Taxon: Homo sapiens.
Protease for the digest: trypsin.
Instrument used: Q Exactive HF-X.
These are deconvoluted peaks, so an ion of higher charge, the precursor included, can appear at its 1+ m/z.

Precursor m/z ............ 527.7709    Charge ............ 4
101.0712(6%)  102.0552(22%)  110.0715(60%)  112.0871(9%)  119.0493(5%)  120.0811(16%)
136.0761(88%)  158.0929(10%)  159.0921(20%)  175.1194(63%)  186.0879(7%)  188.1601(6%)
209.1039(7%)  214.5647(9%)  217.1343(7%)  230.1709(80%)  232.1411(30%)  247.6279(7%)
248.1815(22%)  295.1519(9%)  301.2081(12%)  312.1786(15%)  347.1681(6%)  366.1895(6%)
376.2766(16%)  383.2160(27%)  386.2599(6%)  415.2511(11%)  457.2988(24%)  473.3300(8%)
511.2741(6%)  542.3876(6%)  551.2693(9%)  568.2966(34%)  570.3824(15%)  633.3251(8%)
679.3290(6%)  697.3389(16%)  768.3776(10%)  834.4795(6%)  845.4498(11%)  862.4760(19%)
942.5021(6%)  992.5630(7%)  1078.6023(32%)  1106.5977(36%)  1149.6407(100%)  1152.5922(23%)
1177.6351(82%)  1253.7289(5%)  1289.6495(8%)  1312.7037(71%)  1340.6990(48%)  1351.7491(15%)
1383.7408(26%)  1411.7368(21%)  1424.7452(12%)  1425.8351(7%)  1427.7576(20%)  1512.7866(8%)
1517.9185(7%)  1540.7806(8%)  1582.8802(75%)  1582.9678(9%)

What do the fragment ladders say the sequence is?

A neutral mass of 2107.054 Da follows from the precursor at m/z 527.7709 with charge 4+.

y series, reading in from the C-terminus, initial value water plus a proton (19.018):
y1 175.1194: +156.1016 = R
y2 312.1786: +137.0592 = H
y3 383.2160: +71.0374 = A
y4 511.2741: +128.0581 = Q
y5 568.2966: +57.0225 = G
y6 697.3389: +129.0423 = E
y7 768.3776: +71.0387 = A
From the end of the y ladder to the whole peptide (MH+): 1339.68 = an unresolved gap

b ions, from the N-terminus, starting at a proton (1.007):
b1 301.2081: +300.2008 = A with the terminal +229.16
b2 415.2511: +114.0430 = N
b? 862.4760: +447.2249 = an unresolved gap
b? 1106.5977: +244.1217 = a gap (could be F + P, or L/I + M, in either order)
b? 1177.6351: +71.0374 = A
b? 1340.6990: +163.0639 = Y
b? 1411.7368: +71.0378 = A
b? 1540.7806: +129.0438 = E

These singly charged ions give only part of the sequence: [TMT6plex]-AN[gap 447.2249][gap 244.1217]AYAEGQAHR.

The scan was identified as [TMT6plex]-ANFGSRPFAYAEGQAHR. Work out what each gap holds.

- FGSR: calculated 447.223, observed 447.2249
- PF: calculated 244.121, observed 244.1217
Its calculated mass is 2107.055 Da, and the precursor gives 2107.054.

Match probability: 0.99
Fragment annotation: immonium Q (101.0712), immonium E (102.0552), immonium H (110.0715), immonium R-NH3 (112.0871), immonium F (120.0811), immonium Y (136.0761), y1-NH3 (158.0929), y1 (175.1194), int. GQ (186.0879), int. AH (209.1039), intact tag (230.1709), y4-NH3²⁺ (247.6279), y2-NH3 (295.1519), b1 (301.2081), y2 (312.1786), y3-NH3 (366.1895), y3 (383.2160), b2 (415.2511), y4 (511.2741), y5-NH3 (551.2693), y5 (568.2966), y6-H2O (679.3290), y6 (697.3389), y7 (768.3776), a6 (834.4795), b6-NH3 (845.4498), b6 (862.4760), b7-NH3 (942.5021), a8 (1078.6023), b8 (1106.5977), a9 (1149.6407), b9 (1177.6351), a10 (1312.7037), b10 (1340.6990), a11 (1383.7408), b11 (1411.7368), a12 (1512.7866), b12 (1540.7806)